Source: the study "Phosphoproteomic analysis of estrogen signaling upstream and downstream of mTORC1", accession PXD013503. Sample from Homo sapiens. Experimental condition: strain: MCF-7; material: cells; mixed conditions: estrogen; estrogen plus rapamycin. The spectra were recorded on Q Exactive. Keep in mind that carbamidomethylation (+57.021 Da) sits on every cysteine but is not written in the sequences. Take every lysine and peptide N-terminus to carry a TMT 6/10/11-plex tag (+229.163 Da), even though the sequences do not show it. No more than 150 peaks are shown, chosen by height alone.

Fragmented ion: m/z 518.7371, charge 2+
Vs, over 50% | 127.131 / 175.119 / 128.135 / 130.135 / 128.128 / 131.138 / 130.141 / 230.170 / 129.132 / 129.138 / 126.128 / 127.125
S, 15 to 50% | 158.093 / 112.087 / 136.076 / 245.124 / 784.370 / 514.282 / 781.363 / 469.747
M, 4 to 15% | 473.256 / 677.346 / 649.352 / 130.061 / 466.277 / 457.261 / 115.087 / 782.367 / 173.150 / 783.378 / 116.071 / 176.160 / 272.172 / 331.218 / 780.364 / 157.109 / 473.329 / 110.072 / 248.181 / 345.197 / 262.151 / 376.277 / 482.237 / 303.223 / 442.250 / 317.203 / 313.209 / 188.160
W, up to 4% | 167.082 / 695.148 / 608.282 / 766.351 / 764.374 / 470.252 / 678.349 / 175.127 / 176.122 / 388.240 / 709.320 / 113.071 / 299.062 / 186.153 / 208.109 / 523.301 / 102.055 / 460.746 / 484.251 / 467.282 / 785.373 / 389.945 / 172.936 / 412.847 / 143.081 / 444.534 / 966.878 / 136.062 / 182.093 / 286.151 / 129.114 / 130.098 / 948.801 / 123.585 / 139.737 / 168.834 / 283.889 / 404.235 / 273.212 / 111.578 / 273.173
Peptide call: TGS(+79.97)GYSR 0.99
Chemical formula: C37[13C]4H67N11[15N]O17P
Calculated mass: 1035.4589 Da
Precursor mass error: +0.7 ppm
Matched intensity: 76%
Bonds covered: 5 of 6
Species: Homo sapiens
Precursor neutral mass: 1035.460 Da
Residues whose order the peaks leave open: G4-Y5
Identified fragments:
y1	175.119
y2	262.151
y4	482.237
b1	331.218
b2	388.240
y1-H2O	157.109
y1-NH3	158.093
y2-NH3	245.124
y6-H3PO4	608.282
b3-H3PO4	457.261
b4-H3PO4	514.282
b5-H3PO4	677.346
b6-H3PO4	764.374
a1	303.223
precursor-H3PO4++	469.747
R-NH3 immonium	112.087
R immonium	129.114
Y immonium	136.076
intact tag	230.170
reporter	126.128
reporter	127.125
reporter	127.131
reporter	128.128
reporter	128.135
reporter	129.132
reporter	129.138
reporter	130.135
reporter	130.141
reporter	131.138
y1 13C	176.122
precursor-H3PO4++ 13C	470.252
b5-H3PO4 13C	678.349